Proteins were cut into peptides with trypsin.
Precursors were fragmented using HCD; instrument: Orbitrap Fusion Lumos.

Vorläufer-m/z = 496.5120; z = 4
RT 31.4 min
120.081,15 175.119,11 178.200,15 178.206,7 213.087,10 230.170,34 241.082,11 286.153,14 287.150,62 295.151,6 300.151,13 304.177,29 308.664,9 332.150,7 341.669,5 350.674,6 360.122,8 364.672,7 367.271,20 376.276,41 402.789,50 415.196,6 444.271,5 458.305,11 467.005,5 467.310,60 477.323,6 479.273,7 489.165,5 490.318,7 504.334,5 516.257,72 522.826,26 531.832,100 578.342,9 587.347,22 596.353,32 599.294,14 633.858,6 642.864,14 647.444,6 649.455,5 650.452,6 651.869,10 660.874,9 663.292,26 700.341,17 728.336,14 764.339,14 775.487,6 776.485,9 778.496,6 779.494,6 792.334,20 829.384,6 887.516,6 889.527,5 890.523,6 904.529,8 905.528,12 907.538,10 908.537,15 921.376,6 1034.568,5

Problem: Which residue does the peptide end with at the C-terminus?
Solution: Lysine (K)

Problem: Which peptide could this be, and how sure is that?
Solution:
  FRPDM[Oxidation]EEEEAK[TMT6plex]K[TMT6plex] (99%)

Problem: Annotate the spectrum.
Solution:
120.08	immonium F
213.09	PD internal
230.17	tag ion
287.15	b(2)-17
304.18	b(2)
332.15	b(5)(2+)
360.12	PDM[Oxidation] internal
367.27	y(2)(2+)
376.28	y(1)
402.79	y(3)(2+)
458.31	y(4)-18(2+)
467.31	y(4)(2+)
489.17	PDM[Oxidation]E internal
516.26	b(4)
522.83	y(5)-18(2+)
531.83	y(5)(2+)
587.35	y(6)-18(2+)
596.35	y(6)(2+)
599.29	b(5)-64
651.87	y(7)-18(2+)
660.87	y(7)(2+)
663.29	b(5)
728.34	b(6)-64
764.34	a(6)
792.33	b(6)
921.38	b(7)

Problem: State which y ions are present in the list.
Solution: y1, y2, y3, y4, y5, y6 and y7.